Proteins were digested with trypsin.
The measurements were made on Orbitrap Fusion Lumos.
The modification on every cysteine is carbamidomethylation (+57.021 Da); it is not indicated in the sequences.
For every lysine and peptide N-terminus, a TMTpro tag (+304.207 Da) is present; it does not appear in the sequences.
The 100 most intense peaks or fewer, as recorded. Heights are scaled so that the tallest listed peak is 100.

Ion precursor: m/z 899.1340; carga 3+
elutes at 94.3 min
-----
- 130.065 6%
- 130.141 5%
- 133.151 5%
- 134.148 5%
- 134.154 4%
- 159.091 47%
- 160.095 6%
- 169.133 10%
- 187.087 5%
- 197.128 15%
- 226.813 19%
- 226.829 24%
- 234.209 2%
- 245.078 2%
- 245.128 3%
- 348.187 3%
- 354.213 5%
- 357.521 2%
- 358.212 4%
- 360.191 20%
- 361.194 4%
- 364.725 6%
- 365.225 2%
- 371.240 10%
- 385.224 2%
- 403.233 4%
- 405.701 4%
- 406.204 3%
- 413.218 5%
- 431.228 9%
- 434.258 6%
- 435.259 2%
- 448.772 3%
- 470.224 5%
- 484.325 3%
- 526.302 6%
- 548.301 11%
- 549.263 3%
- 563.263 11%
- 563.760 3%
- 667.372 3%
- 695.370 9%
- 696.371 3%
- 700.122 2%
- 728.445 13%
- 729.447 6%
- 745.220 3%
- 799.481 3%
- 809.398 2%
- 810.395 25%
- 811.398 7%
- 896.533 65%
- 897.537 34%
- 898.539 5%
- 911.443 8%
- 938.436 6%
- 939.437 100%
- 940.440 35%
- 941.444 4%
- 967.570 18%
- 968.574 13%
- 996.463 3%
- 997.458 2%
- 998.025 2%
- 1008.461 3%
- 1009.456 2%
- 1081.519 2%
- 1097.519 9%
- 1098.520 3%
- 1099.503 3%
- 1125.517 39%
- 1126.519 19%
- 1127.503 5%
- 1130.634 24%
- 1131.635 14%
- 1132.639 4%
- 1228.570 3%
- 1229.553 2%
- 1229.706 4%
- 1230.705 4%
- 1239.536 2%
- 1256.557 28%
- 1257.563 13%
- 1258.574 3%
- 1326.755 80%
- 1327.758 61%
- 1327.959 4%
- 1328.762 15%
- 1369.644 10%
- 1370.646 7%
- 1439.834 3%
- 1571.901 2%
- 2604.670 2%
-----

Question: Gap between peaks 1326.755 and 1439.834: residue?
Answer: gap=113.079; residue=leucine or isoleucine (L/I); residue mass=113.084

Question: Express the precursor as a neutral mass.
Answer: 2694.380 Da, calculated as (m/z − 1.00728) × 3.

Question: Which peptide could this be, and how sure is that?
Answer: ENFDEWMIPVYAPAPFIPVR (very strong)

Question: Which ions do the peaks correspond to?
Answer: reporter ion at 130.14 | reporter ion at 133.15 | reporter ion at 134.15 | reporter ion at 134.15 | Imm-W at 159.09 | Imm-W M+1 at 160.10 | int(PV-CO) at 169.13 | int(PV) at 197.13 | int(DE) at 245.08 | int(PF) at 245.13 | y(3)-NH3 at 354.21 | int(PFI) at 358.21 | int(PVY) at 360.19 | int(PVY) M+1 at 361.19 | y(6)++ at 364.73 | y(6)++ M+1 at 365.23 | y(3) at 371.24 | int(PAPF) at 413.22 | int(PVYA) at 431.23 | b(1) at 434.26 | b(1) M+1 at 435.26 | y(8)++ at 448.77 | y(4) at 484.33 | int(PAPFI) at 526.30 | b(2) at 548.30 | a(3) at 667.37 | b(3) at 695.37 | b(3) M+1 at 696.37 | y(6) at 728.45 | y(6) M+1 at 729.45 | y(7) at 799.48 | b(4) at 810.40 | b(4) M+1 at 811.40 | y(8) at 896.53 | y(8) M+1 at 897.54 | y(8) M+2 at 898.54 | a(5) at 911.44 | b(5) at 939.44 | b(5) M+1 at 940.44 | b(5) M+2 at 941.44 | y(9) at 967.57 | y(9) M+1 at 968.57 | a(6) at 1097.52 | a(6) M+1 at 1098.52 | b(6) at 1125.52 | b(6) M+1 at 1126.52 | y(10) at 1130.63 | y(10) M+1 at 1131.64 | y(10) M+2 at 1132.64 | a(7) at 1228.57 | y(11) at 1229.71 | y(11) M+1 at 1230.71 | b(7)-NH3 at 1239.54 | b(7) at 1256.56 | b(7) M+1 at 1257.56 | b(7) M+2 at 1258.57 | y(12) at 1326.76 | y(12) M+1 at 1327.76 | y(12) M+2 at 1328.76 | b(8) at 1369.64 | b(8) M+1 at 1370.65 | y(13) at 1439.83